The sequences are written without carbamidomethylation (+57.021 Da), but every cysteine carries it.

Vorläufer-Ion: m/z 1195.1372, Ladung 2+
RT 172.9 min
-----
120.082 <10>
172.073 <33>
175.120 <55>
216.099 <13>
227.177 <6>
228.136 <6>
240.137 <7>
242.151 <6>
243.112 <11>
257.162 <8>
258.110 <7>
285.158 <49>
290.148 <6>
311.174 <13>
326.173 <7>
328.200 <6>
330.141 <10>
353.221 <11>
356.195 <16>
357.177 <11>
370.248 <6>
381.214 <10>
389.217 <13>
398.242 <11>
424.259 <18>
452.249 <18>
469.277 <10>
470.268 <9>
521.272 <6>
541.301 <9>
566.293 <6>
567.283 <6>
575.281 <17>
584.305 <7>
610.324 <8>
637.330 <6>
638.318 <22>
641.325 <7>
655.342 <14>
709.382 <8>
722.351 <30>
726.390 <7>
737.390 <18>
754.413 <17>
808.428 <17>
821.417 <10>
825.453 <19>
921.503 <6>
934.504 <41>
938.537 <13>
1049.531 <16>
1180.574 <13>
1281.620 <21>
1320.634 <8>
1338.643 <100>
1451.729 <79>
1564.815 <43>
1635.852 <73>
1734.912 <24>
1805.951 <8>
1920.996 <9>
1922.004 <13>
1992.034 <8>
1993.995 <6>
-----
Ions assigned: 175.120: y1; 290.148: y2; 389.217: y3; 575.281: y5; 722.351: y6; 821.417: y7; 934.504: y8; 1049.531: y9; 1180.574: y10; 1281.620: y11; 1338.643: y12; 1451.729: y13; 1564.815: y14; 1635.852: y15; 1734.912: y16; 1805.951: y17; 1920.996: y18; 1992.034: y19; 172.073: b2; 285.158: b3; 398.242: b4; 469.277: b5; 584.305: b6; 655.342: b7; 754.413: b8; 825.453: b9; 938.537: b10; 1320.634: y12-H2O; 381.214: b4-NH3; 452.249: b5-NH3; 566.293: b6-H2O; 567.283: b6-NH3; 637.330: b7-H2O; 638.318: b7-NH3; 737.390: b8-NH3; 808.428: b9-NH3; 921.503: b10-NH3; 257.162: a3; 370.248: a4; 227.177: LL internal; 228.136: NL internal; 242.151: AVA internal; 258.110: ADA internal; 357.177: ADAV internal; 120.082: F immonium; 1922.004: y18 isotope
Leading candidate: GNLLADAVAIIGTMDLVFGEVDR
Match probability: 99%
Molecular formula: C105H173N27O34S
Calculated mass: 2388.2359 Da
Backbone bonds with an ion: 20 of 22
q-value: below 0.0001
Protein: Nuc2p (NUC2, Q5AH07)
Position in protein: 456-478
Measured neutral mass: 2388.260 Da

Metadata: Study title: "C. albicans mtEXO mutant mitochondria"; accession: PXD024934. The sample analysed here came from Candida albicans. Recorded for this sample: material: isolated mitochondria; extract: FASP trypsin digest. The protein sample was treated with trypsin for digestion. Run on LTQ Orbitrap Elite, fragmented with HCD.